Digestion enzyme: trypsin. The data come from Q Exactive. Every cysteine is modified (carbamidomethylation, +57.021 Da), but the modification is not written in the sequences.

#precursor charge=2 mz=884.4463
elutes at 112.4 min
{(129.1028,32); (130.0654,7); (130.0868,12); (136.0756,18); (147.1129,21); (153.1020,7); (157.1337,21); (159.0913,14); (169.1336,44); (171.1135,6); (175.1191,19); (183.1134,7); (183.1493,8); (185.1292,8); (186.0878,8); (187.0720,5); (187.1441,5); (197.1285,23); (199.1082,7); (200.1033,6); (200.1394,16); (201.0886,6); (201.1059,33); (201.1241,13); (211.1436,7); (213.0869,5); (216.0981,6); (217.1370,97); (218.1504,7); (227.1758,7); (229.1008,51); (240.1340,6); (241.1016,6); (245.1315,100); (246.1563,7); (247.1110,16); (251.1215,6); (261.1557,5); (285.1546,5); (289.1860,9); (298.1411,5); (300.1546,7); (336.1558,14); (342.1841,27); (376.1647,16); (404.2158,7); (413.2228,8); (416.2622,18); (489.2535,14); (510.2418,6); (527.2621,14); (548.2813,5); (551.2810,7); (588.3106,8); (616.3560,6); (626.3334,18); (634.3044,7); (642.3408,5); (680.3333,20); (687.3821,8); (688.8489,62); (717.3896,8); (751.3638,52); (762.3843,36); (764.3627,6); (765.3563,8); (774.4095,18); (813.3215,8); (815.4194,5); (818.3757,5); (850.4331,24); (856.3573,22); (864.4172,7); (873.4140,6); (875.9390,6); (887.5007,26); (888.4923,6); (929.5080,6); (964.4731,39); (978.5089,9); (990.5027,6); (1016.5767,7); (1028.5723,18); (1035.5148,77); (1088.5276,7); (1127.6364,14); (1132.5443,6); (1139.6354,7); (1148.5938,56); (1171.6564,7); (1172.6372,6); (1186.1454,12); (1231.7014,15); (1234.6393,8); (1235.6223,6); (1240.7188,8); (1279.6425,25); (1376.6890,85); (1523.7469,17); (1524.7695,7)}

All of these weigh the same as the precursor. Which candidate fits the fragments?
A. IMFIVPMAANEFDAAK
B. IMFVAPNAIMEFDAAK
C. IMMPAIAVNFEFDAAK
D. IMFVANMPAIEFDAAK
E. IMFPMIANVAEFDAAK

The answer is E. Ion types: b and y; matched: 11 for A, 11 for B, 9 for C, 11 for D and 18 for E.

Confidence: 0.99
Matched peaks:
129.1028  y1-H2O
130.0868  y1-NH3
147.1129  y1
157.1337  internal IA-CO
171.1135  internal VA
185.1292  internal IA
186.0878  internal AN
187.0720  internal DA
200.1394  y2-H2O
201.0886  internal AE
201.1059  internal PM-CO
201.1241  y2-NH3
217.1370  a2
218.1504  y2
229.1008  internal PM
245.1315  b2
285.1546  internal ANV
289.1860  y3
300.1546  internal VAE
342.1841  internal PMI
404.2158  y4
413.2228  internal PMIA
489.2535  b4
527.2621  internal PMIAN
551.2810  y5
626.3334  internal PMIANV
680.3333  y6
688.8489  y13++
751.3638  y7
762.3843  y14++
850.4331  y8
875.9390  precursor-NH3++
964.4731  y9
1035.5148  y10
1148.5938  y11
1279.6425  y12
1376.6890  y13
1523.7469  y14